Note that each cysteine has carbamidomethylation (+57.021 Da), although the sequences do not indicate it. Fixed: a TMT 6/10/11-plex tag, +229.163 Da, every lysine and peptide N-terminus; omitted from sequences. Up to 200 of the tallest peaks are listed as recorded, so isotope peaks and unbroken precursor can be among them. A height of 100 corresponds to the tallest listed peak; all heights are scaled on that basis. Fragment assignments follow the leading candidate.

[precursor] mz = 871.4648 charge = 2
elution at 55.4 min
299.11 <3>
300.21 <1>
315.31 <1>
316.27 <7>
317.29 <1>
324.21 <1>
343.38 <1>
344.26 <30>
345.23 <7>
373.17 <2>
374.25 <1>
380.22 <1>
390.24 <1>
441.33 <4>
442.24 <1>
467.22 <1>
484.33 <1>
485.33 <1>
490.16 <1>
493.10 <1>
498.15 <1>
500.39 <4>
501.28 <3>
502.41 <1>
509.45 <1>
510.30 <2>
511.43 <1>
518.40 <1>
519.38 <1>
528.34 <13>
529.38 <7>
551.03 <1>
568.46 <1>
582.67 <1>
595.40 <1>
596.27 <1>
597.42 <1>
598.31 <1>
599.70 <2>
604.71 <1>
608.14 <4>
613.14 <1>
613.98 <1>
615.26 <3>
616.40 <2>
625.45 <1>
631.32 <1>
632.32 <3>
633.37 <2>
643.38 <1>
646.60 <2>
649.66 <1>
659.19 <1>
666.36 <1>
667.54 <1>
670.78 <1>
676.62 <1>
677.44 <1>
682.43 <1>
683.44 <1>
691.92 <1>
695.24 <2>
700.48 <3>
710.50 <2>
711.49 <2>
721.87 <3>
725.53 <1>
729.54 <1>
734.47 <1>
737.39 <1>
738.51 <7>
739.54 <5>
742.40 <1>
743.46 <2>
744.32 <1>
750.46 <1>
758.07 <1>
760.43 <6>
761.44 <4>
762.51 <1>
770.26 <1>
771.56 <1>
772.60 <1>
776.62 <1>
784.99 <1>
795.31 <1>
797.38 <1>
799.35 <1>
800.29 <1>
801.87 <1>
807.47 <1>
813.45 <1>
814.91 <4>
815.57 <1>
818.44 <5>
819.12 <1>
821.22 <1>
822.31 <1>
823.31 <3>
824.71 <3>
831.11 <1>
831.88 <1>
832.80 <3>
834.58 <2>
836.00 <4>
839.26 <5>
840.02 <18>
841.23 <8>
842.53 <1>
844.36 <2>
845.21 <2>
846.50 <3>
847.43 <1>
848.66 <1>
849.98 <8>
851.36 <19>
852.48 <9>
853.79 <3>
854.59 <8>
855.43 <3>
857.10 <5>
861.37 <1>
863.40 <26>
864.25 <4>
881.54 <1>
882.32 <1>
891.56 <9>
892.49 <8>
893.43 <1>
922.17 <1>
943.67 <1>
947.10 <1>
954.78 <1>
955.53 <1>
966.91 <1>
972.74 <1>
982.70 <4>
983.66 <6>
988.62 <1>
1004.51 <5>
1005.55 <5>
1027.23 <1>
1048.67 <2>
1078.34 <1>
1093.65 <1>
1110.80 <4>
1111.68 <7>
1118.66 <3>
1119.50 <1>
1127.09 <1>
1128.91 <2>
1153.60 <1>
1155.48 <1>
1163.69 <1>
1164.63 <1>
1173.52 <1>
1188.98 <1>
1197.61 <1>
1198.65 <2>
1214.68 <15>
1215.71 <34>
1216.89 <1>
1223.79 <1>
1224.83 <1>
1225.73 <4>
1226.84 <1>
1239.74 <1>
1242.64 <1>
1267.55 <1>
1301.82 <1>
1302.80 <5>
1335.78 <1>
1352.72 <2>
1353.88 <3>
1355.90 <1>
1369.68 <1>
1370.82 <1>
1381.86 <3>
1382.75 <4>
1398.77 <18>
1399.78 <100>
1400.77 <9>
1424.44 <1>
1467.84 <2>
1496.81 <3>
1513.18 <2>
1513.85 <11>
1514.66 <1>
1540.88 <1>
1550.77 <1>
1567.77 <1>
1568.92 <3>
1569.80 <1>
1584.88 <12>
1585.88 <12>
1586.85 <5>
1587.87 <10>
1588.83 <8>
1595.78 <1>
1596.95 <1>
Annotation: 632.32 y5, 760.43 y6 +Q, 891.56 y7 +M, 1004.51 y8 +L, 1214.68 y10 +PL, 1398.77 y12 +PS, 344.26 b1 +N, 441.33 b2 +P, 528.34 b3 +S, 738.51 b5 +PL, 982.70 b7 +LM, 1110.80 b8 +Q, 615.26 y5-NH3, 510.30 b3-H2O, 316.27 a1, 710.50 a5, 863.40 precursor-NH3++, 442.24 b2 isotope, 511.43 b3-H2O isotope, 616.40 y5-NH3 isotope, 739.54 b5 isotope
Top candidate: NPSPLLMQNQNTR (prob. 99%)
PTMs: only the fixed ones
Chemical formula: C70[13C]4H125N22[15N]O23S
Calculated monoisotopic mass: 1740.9144 Da
Bonds covered: 7 of 12
Protein match: Centriolar coiled-coil protein of 110 kDa (CCP110, O43303)
Protein's organism: Homo sapiens
Measured neutral mass: 1740.915 Da
Order taken from the database: P4-L5, N9-R13

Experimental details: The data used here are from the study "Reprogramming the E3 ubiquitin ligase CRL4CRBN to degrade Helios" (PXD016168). The origin of the sample is Homo sapiens. Recorded for this sample: run type: fraction series; strain: Jurkat; material: cells; health: T-cell acute lymphoblastic leukemia cell line; time: 4 hours; tmt channels: vehicle (DMSO) x3, ALV1 1 µM, ALV2 1 µM; fraction: 16. Proteins were subjected to digestion with trypsin. MS2 spectra: CID, acquired on Orbitrap Fusion Lumos. Fragment m/z values are accurate only to about 0.5.